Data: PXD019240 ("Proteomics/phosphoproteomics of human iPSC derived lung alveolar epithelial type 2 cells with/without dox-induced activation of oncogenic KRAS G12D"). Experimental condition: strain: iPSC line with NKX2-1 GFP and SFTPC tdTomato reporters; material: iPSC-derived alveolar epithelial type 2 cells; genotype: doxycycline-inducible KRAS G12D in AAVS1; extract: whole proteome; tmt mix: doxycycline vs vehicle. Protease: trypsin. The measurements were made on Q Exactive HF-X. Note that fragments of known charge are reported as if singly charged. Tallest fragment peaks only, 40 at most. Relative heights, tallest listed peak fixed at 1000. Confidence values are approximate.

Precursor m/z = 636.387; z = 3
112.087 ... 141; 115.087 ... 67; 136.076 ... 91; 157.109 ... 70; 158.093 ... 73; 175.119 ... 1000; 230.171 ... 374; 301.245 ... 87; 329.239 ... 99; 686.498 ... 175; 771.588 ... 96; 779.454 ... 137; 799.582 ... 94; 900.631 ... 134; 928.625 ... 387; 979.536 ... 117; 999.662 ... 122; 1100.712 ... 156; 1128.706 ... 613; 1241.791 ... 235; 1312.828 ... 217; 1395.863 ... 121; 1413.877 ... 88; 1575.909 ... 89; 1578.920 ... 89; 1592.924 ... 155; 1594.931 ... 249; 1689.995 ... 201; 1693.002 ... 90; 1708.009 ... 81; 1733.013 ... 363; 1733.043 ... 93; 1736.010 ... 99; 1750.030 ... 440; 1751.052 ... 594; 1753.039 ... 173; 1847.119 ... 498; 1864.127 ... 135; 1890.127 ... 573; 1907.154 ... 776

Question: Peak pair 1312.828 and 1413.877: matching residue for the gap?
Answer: Gap of 101.049 observed, consistent with residue mass 101.048 for threonine (T).

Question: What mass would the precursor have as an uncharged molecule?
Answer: The neutral mass is 1906.139 Da, from (m/z − 1.00728) × 3.

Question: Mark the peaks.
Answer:
  175.12 y1+
  779.45 y6+
  979.54 y8+
  1578.92 y11+
  329.24 b1+
  686.50 b2+
  799.58 b3+
  928.63 b4+
  999.66 b5+
  1128.71 b6+
  1241.79 b7+
  1312.83 b8+
  1413.88 b9+
  1733.04 b11+
  157.11 y1-H2O+
  158.09 y1-NH3+
  1395.86 b9-H2O+
  301.25 a1+
  771.59 a3+
  900.63 a4+
  1100.71 a6+
  1907.15 prec+
  112.09 imm R-NH3
  136.08 imm Y
  230.17 tag ion

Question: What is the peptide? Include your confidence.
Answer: [+229.1629]-VK[+229.1629]LEAEIATYRR (confidence 99%)